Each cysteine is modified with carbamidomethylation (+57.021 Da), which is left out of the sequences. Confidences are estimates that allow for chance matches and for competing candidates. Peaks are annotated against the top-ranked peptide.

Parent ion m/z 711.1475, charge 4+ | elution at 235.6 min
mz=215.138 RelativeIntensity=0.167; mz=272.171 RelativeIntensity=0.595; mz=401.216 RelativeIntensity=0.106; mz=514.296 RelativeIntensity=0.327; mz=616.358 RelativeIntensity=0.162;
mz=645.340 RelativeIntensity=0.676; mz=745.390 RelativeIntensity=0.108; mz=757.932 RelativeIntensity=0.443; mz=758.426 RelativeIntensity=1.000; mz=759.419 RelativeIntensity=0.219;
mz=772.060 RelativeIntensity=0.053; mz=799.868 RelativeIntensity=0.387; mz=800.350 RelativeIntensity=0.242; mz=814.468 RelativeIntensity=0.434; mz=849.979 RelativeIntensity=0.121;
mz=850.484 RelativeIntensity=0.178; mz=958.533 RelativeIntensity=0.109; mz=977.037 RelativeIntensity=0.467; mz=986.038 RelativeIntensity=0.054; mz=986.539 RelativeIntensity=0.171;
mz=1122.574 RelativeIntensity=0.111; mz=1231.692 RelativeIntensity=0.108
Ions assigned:
y6	758.426
y5	645.340
y2	272.171
b18-H2O²⁺	977.037
b13²⁺	757.932
b14²⁺	814.468
y4	514.296
b15²⁺ 13C	850.484
y17-H2O²⁺	986.539
b11²⁺	616.358
b15²⁺	849.979
y8	958.533
b11	1231.692
y3	401.216
b18²⁺	986.038
Call: TTRVPLALLHEPWLAGQSILMLEPR
Probability correct: 90%
Also possible: none in contention
Elemental formula: C130H213N35O34S
Calculated monoisotopic mass: 2840.5735 Da
Explained intensity: 79%
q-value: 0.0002
Protein match: ATP-dependent helicase HrpB (hrpB, Q88DQ1)
Species: Pseudomonas putida
Precursor neutral mass: 2840.561 Da
Order taken from the database: T1-E11, P12-W13, G16-Q17, P24-R25

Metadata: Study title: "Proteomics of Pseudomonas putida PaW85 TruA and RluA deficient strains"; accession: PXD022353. Sample from Pseudomonas putida KT2440. Sample details: strain: PaW85 (KT2440 isogenic); material: whole cells; genotype: truA deletion; medium: M9 glucose + casamino acids; time: mid-log phase. Digestion enzyme: trypsin. Instrument for these spectra: LTQ Orbitrap XL.